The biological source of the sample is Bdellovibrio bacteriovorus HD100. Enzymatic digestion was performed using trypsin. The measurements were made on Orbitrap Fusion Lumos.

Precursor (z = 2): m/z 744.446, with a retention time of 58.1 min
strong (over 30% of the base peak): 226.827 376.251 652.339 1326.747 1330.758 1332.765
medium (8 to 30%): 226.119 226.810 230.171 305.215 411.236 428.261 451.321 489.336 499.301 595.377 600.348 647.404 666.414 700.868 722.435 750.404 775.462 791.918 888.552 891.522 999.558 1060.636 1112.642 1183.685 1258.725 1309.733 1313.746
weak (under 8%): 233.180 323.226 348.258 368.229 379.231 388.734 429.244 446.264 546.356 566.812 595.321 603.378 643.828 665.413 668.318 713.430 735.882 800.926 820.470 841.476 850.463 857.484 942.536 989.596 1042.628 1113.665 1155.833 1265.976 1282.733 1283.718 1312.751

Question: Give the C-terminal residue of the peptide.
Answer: It is arginine (R).

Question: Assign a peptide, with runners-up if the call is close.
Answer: [+304.2071]-ALGTQITAPVGR (prob. 0.99)

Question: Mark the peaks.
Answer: cleaved tag (305.215) | a1 (348.258) | b1 (376.251) | y4-NH3 (411.236) | y4 (428.261) | b2 (489.336) | y5 (499.301) | b3 (546.356) | y6 (600.348) | b4 (647.404) | y7 (713.430) | b5 (775.462) | b6 (888.552) | y9 (942.536) | b7 (989.596) | y10 (999.558) | b8-H2O (1042.628) | b8 (1060.636) | y11 (1112.642)
Likely co-fragmented peptide: [+304.2071]-SQTVHFQGNPVTVANSIPQAGSK[+304.2071] (4+, m/z 744.66): y1 (451.321) | y3 (595.377) | y4 (666.414) | b5 (857.484) | y6 (891.522)